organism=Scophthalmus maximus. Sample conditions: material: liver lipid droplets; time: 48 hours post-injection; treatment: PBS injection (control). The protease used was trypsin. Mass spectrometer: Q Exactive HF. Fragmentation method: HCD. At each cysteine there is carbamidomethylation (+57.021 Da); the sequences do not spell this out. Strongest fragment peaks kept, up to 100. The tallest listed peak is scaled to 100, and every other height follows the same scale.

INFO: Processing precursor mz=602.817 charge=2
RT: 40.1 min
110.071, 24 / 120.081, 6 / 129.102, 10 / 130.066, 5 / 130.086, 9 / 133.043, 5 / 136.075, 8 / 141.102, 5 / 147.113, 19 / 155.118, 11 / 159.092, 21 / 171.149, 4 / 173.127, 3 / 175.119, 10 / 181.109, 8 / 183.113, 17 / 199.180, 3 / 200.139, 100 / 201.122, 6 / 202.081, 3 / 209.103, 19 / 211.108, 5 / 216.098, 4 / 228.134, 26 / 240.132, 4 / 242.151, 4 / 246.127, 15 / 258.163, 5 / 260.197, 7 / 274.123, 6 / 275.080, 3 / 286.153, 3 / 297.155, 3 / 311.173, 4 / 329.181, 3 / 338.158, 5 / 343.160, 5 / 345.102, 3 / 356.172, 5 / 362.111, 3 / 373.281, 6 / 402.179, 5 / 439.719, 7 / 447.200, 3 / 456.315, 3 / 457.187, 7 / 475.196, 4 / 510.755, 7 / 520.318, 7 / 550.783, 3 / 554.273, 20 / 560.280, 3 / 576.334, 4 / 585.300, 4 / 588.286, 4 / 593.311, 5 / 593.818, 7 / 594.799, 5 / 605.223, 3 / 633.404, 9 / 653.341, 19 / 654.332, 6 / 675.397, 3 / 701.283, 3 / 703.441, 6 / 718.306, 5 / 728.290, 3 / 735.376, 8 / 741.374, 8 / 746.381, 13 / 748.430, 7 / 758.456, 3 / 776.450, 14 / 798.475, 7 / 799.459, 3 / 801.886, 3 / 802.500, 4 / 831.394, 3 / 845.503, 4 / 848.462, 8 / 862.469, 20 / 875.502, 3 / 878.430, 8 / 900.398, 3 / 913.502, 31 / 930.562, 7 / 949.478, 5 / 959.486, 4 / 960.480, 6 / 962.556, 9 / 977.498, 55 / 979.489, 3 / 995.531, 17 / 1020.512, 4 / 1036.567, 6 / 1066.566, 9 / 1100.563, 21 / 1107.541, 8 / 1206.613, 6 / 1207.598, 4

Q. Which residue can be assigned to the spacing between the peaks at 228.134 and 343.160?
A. With a residue mass of 115.027, aspartate (D) matches the gap of 115.026.

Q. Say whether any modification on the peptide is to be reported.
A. Yes, the peptide is modified: oxidation on M7.

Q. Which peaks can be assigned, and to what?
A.
| m/z | ion |
|---|---|
| 147.113 | y1 +K |
| 260.197 | y2 +I |
| 373.281 | y3 +L |
| 520.318 | y4 +M[Oxidation] |
| 633.404 | y5 +I |
| 748.430 | y6 +D |
| 862.469 | y7 +N |
| 977.498 | y8 +D |
| 228.134 | b2 +NL |
| 343.160 | b3 +D |
| 129.102 | y1-H2O |
| 130.086 | y1-NH3 |
| 456.315 | y4-CH4SO |
| 798.475 | y7-CH4SO |
| 913.502 | y8-CH4SO |
| 959.486 | y8-H2O |
| 960.480 | y8-NH3 |
| 211.108 | b2-NH3 |
| 200.139 | a2 |
| 345.102 | internal-DND |

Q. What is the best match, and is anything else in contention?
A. NLDNDIM[Oxidation]LIK, probability 0.99